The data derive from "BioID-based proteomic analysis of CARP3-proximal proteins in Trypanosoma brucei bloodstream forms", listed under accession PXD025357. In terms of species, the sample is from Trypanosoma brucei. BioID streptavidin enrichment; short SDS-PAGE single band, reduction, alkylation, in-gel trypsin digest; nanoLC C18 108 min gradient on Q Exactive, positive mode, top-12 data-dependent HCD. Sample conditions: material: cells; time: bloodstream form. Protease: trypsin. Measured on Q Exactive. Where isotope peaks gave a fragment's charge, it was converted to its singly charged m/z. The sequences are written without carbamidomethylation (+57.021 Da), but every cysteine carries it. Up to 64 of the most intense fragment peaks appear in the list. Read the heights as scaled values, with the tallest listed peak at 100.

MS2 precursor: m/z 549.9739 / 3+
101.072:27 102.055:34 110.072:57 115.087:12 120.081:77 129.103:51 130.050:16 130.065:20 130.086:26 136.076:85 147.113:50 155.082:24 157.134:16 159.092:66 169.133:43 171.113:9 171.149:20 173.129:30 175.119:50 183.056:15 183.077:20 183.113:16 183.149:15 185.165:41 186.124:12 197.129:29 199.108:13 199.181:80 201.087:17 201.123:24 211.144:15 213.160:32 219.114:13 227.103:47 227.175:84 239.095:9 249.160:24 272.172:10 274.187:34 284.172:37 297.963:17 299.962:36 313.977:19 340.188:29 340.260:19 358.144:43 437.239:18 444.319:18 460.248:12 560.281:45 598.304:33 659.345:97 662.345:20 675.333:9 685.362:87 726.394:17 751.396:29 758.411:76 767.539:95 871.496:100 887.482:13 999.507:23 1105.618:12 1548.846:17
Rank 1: VPPELLSNISNTVHK [90%]
Mods: none
Formula: C73H122N20O23
Intensity explained: 23%
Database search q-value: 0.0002
Protein match: Serine/threonine-protein phosphatase (Tb05.45E22.710, Q57Z11)
Location: 133-147
Protein's organism: Trypanosoma brucei
Residues whose order the peaks leave open: P3-L6, S7-I9, S10-V13
Fragment matches: 147.11 y1, 284.17 y2, 685.36 y6, 999.51 y9, 726.39 y13 2+, 1548.85 y14, 197.13 b2, 751.40 b14 2+, 129.10 y1-H2O, 130.09 y1-NH3, 169.13 a2, 102.06 imm. E, 110.07 imm. H